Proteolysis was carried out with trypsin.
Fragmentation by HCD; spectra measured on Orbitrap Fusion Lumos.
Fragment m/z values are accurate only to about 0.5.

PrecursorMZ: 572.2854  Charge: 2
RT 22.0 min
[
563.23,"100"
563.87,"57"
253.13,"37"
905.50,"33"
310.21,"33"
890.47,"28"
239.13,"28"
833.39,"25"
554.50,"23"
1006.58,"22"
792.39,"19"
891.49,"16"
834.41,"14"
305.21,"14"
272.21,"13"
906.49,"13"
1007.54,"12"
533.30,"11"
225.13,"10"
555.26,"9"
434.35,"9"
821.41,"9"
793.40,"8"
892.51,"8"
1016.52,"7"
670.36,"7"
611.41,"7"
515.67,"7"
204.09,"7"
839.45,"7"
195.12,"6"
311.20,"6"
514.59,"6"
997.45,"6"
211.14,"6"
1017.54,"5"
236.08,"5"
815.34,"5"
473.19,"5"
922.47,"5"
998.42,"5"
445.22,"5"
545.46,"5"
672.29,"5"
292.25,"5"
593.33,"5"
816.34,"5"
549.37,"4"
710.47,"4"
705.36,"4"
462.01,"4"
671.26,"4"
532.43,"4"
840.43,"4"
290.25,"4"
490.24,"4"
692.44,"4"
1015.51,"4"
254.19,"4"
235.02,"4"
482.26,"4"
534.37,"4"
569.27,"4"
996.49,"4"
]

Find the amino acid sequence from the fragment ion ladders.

With m/z 572.2854 and charge 2+, the precursor has a neutral mass of 1142.556 Da.

y ions: C-terminus first, starting mass water plus a proton (19.018):
y2 204.09: +185.07 = a gap that could be A + N, or G + K/Q
y3 305.21: +101.12 = T
y4 434.35: +129.14 = E
y5 533.30: +98.95 = V
y7 705.36: +172.06 = a gap that could be A + T, or D + G
y8 792.39: +87.03 = S
y9 905.50: +113.11 = L/I
y10 1006.58: +101.08 = T
Step from the final y ion to the whole peptide (MH+): 136.98 = H

b ions: N-terminus first, starting mass one proton (1.007):
b2 239.13: +238.12 = a gap that could be H + T
b? 611.41: +372.28 = maybe W + W
b? 710.47: +99.06 = V
b? 839.45: +128.98 = E
b? 997.45: +158.00 = a gap that could be A + S, or G + T
From the final b ion to the full peptide (MH+, water subtracted): 128.10 = K/Q

The complement of y 204.09 lies 56.97 from b 997.45: G

Sequence with mass gaps: HTLS<172.06>VETG(K/Q). Any L could be I.

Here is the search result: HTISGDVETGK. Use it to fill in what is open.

172.06 Da is GD, whose residues add up to 172.048.
Total: 1142.557 Da calculated, 1142.556 Da from the precursor.

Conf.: confident, 99%
Assigned peaks:
y2+	204.09
a2+	211.14
b2+	239.13
y3+	305.21
y4+	434.35
y5+	533.30
y5+ M+1	534.37
parent-H2O++	563.23
b6-H2O+	593.33
b6+	611.41
b7-H2O+	692.44
y7+	705.36
b7+	710.47
y8+	792.39
y8+ M+1	793.40
b8-H2O+	821.41
b8+	839.45
b8+ M+1	840.43
y9+	905.50
y9+ M+1	906.49
b9-H2O+	922.47
b10+	997.45
y10+	1006.58
y10+ M+1	1007.54